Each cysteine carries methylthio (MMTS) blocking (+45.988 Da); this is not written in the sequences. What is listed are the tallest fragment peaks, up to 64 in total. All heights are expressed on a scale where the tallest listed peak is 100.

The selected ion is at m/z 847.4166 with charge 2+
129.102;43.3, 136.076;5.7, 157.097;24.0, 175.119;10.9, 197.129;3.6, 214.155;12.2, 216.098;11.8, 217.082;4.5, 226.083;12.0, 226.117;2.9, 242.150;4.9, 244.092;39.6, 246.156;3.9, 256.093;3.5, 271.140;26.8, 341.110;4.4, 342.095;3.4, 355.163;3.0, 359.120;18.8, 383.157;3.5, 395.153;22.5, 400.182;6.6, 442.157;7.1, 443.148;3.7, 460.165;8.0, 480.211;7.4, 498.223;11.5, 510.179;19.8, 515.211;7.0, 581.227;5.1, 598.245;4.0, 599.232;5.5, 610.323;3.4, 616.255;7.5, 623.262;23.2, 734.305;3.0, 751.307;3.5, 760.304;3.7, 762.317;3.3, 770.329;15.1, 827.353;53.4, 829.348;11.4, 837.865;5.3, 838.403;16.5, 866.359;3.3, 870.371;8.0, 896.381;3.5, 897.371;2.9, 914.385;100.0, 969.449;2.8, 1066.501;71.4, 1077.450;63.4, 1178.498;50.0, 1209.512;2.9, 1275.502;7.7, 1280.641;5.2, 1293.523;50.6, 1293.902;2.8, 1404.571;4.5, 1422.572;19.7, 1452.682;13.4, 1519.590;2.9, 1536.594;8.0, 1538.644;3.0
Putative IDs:
1. QIGDTLPVSCTISASR (confidence 90%)
Chemical formula: C69H120N20O25S2
Precursor error: +0.7 ppm
Matched intensity: 16%
Cleavages seen: 5 of 15
Protein match: CD166 antigen (Alcam, O35112)
Position in protein: 345-360
Neutral mass: 1692.819 Da
Ion assignments: 175.119 y1; 969.449 y9; 1066.501 y10; 1280.641 y12; 1452.682 y14; 242.150 b2; 498.223 b5-NH3; 610.323 b6-H2O; 214.155 a2; 838.403 precursor-H2O^2+
Another precursor seems to contribute: GVNEDTYSGFLDCAR, charge 2, m/z 846.86; its peaks: 157.097 b2; 246.156 y2; 271.140 b3; 395.153 y3; 400.182 b4; 510.179 y4; 515.211 b5; 616.255 b6; 623.262 y5; 770.329 y6; 827.353 y7; 914.385 y8; 1077.450 y9; 1178.498 y10; 1293.523 y11; 1422.572 y12

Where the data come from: Organism(s): Rattus norvegicus. Conditions of this sample: strain: BXH6 recombinant inbred; material: liver; genotype: Tuft1 nonsense mutant. Digestion enzyme: trypsin. The fragmentation method was HCD, and the measurements were made on Orbitrap Exploris 480.